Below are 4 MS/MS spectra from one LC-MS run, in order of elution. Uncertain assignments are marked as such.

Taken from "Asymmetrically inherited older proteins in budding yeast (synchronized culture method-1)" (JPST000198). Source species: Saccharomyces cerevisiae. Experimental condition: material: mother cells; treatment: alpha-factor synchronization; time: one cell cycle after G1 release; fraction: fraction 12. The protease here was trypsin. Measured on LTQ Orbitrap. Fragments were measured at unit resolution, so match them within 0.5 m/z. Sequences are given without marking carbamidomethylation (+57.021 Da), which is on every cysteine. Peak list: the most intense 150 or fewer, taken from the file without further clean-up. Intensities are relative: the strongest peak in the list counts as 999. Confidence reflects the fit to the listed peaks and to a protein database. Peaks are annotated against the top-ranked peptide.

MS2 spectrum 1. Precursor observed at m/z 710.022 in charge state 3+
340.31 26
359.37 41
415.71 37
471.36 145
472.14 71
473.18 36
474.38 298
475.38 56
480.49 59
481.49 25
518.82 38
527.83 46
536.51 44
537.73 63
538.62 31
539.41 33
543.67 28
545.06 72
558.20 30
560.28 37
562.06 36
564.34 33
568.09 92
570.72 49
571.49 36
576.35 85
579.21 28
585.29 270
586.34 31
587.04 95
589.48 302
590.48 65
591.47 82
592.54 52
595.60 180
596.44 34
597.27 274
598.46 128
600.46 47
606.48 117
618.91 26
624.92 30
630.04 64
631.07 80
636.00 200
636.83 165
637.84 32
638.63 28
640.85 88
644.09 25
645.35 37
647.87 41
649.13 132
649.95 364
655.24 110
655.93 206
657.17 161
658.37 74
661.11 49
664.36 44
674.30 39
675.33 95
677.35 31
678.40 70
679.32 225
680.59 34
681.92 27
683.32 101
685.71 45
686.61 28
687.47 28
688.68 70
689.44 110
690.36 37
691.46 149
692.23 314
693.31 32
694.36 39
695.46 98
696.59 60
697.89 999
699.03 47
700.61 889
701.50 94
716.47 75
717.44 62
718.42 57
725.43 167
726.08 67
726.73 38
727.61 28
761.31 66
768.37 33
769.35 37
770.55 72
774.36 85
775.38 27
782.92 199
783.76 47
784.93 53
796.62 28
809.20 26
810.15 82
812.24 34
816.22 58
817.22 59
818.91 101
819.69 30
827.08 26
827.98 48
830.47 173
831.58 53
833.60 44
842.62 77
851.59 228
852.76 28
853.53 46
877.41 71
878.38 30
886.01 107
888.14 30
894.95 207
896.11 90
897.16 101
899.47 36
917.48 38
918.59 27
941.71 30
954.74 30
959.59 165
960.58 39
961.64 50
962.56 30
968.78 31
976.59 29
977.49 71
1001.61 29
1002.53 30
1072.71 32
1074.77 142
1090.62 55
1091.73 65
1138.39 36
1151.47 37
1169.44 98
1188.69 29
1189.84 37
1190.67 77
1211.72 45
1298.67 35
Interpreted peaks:
ion	m/z
y13^3	471.36
b12^2	691.46
y5 or b5	589.48
Putative peptide: TETKEQNEPKPVTGGEEVR (confidence 0.90)

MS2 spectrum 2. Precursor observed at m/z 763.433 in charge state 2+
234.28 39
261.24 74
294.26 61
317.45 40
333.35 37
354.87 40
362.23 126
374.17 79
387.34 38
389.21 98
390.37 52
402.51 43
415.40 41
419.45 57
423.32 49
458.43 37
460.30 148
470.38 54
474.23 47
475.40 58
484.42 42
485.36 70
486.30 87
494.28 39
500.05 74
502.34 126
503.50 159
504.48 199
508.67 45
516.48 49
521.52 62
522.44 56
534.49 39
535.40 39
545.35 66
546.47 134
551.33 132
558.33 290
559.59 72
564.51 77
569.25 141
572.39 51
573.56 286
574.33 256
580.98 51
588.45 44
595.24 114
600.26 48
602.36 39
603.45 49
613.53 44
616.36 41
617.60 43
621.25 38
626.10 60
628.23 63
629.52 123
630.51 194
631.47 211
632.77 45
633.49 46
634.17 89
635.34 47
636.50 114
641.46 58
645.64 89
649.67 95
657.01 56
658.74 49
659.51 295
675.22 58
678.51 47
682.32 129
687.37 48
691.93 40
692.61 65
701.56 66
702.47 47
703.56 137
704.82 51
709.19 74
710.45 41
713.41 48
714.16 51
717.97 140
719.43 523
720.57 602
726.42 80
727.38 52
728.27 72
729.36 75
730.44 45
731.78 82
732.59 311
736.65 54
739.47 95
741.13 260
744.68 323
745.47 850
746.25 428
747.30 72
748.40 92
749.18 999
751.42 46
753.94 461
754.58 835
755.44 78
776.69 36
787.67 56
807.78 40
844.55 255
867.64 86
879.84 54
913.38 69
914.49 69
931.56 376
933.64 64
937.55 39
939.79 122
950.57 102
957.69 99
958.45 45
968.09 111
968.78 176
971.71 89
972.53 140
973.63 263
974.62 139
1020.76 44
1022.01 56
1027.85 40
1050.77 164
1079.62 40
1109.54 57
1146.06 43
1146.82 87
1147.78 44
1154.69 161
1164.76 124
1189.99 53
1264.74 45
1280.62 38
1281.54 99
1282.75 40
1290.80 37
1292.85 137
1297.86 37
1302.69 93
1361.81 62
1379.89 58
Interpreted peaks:
ion	m/z
y5	569.25
y6 +I	682.32
y10	1154.69
b7	844.55
b8 +I	957.69
y5-H2O	551.33
b12-H2O	1361.81
p-H2O^2	754.58
Putative peptide: ENKPIVYIPPLDK (confidence 0.85); alternatively ENKPIYVIPPLDK (confidence 0.05)
These differ by one swap of neighbours.

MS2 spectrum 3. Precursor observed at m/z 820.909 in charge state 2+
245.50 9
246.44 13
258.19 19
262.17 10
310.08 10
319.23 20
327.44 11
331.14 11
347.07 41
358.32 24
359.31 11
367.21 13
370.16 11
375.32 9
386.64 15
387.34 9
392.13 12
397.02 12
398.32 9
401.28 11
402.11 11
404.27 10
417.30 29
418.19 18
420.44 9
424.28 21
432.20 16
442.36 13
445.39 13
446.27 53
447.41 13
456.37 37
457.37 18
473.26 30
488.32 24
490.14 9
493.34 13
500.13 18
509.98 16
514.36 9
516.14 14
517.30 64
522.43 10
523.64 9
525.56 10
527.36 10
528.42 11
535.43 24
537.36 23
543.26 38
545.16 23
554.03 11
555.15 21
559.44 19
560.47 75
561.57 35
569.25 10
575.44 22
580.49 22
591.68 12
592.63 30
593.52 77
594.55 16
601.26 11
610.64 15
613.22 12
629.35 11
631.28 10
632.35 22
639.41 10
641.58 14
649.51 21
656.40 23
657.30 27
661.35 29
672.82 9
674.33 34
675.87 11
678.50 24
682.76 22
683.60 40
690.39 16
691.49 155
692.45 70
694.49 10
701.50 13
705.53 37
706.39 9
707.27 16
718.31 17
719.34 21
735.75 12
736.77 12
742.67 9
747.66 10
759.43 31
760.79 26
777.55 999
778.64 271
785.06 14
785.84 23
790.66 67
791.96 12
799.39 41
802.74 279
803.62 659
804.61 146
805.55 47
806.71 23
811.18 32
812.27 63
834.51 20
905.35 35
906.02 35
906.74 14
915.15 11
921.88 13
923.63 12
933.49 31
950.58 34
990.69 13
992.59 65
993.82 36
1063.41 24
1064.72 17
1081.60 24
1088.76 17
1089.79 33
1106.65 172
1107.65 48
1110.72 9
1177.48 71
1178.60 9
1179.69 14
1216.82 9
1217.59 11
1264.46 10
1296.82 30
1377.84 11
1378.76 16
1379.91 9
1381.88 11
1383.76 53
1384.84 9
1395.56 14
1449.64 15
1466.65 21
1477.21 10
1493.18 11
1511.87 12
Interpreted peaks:
ion	m/z
y4	456.37
y5 +H	593.52
y9	1081.60
y14^2	777.55
b6	560.47
y5-H2O	575.44
b4-H2O	358.32
b6-NH3	543.26
b6 13C	561.57
y5 13C	594.55
Putative peptide: SSSNAIEFVLHGHSR (confidence 0.95)

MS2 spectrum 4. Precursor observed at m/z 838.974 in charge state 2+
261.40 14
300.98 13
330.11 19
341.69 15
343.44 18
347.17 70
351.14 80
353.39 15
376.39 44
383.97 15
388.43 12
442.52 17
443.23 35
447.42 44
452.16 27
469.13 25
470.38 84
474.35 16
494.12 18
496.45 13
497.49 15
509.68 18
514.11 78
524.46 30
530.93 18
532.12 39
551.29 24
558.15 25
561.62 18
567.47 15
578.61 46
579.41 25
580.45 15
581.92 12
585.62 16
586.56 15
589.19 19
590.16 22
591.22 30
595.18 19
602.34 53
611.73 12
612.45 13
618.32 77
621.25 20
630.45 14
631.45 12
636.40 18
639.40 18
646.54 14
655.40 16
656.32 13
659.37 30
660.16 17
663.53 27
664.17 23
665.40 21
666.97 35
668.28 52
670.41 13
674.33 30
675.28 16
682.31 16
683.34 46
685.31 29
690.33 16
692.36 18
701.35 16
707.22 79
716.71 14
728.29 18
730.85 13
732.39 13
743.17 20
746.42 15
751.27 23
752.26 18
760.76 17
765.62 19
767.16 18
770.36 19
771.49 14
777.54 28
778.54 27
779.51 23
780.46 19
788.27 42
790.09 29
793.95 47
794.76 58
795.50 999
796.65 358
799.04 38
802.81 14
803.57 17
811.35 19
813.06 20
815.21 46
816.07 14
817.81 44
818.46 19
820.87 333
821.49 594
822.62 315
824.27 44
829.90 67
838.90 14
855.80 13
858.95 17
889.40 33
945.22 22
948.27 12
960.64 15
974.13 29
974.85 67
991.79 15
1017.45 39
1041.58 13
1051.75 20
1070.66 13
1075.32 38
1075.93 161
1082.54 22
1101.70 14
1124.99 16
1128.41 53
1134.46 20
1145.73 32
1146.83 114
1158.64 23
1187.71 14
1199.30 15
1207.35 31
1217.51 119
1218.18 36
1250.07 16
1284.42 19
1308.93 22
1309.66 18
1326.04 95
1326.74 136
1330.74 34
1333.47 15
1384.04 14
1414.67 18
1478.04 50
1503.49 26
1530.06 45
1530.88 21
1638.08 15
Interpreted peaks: no assignments
Putative peptide: no confident match